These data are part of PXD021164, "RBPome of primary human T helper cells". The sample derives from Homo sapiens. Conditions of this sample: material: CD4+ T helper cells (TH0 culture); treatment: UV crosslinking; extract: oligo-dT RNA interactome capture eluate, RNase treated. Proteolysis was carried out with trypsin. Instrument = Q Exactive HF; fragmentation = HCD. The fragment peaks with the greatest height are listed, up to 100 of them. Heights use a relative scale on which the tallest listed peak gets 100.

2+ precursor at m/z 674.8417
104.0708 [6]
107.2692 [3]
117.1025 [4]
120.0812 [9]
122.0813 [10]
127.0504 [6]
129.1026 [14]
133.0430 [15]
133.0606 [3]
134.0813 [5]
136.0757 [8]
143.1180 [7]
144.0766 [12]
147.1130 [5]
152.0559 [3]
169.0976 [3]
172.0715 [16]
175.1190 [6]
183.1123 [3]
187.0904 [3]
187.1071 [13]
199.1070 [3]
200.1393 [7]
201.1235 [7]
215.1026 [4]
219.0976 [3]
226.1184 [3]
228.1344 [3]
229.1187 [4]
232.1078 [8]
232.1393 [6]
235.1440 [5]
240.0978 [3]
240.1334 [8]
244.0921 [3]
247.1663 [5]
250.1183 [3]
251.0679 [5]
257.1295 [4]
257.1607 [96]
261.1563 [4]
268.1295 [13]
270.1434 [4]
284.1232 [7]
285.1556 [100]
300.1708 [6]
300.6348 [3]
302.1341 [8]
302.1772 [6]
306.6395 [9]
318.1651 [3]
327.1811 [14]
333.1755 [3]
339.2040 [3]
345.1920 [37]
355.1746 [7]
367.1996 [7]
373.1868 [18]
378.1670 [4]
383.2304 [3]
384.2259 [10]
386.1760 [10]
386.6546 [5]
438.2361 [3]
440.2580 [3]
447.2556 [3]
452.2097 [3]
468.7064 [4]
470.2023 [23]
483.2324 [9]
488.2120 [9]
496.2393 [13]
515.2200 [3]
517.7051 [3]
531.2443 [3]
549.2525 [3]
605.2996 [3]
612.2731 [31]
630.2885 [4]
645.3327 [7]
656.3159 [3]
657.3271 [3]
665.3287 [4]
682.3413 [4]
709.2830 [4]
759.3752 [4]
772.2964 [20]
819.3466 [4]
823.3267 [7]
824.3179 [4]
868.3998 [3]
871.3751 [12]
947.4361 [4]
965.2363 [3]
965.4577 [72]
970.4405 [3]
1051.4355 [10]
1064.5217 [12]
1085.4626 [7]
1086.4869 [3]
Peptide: [Carbamidomethyl]-NLVPGESVYGEK (prob. 0.80)
Peak annotations: 147.11 [y1 +K]; 333.18 [y3 +GE]; 496.24 [y4 +Y]; 682.34 [y6 +SV]; 868.40 [y8 +GE]; 965.46 [y9 +P]; 483.23 [y9++]; 1064.52 [y10 +V]; 172.07 [b1 +[Carbamidomethyl]-N]; 285.16 [b2 +L]; 384.23 [b3 +V]; 129.10 [y1-H2O]; 268.13 [b2-NH3]; 367.20 [b3-NH3]; 144.08 [a1]; 257.16 [a2]; 169.10 [int. SV-H2O]; 187.11 [int. SV]; 284.12 [int. PGE]; 136.08 [immonium Y]